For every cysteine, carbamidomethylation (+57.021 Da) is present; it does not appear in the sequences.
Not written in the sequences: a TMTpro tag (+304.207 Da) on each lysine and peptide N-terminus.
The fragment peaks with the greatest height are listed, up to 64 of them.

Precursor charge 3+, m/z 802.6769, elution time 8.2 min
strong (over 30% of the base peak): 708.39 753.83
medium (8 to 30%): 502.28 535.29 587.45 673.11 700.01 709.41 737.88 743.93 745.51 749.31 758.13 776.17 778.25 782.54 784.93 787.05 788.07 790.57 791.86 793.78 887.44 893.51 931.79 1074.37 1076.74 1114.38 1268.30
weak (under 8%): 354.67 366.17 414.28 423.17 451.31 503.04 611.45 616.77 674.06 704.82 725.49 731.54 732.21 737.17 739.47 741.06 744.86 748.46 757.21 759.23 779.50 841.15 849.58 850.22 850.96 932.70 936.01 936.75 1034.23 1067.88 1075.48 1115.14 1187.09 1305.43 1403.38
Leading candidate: DDNEDNS[Phospho]NDGTHPCK
Assignment confidence: confident
Calculated mass: 2405.0088 Da
Backbone bonds with an ion: 8 of 14
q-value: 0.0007
Observed mass: 2405.009 Da
Residues the ladder does not order: D1-D2, N3-E4, N6-S7, N8-D9, G10-H12
Peaks accounted for:
- 354.67: y3^2
- 451.31: y1
- 502.28: y6^2
- 535.29: b2
- 611.45: y2
- 616.77: y8^2
- 708.39: y3
- 709.41: y3 13C
- 732.21: b11-H3PO4^2
- 778.25: b4
- 849.58: b13-H3PO4^2
- 887.44: y13-H3PO4^2
- 893.51: b5
- 1305.43: b9-H3PO4
- 1403.38: b9

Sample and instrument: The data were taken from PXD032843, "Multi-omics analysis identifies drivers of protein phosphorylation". Organism: Mus musculus. Sample conditions: strain: Collaborative Cross strains (mixed in multiplex); material: kidney; treatment: fasted 6 hours; extract: Fe-NTA phosphopeptide enrichment; multiplexed samples: male and female mice of 58 Collaborative Cross strains plus pooled reference. Proteins were proteolysed with trypsin. The technique used to fragment the peptides was CID. Fragment m/z values are accurate only to about 0.5.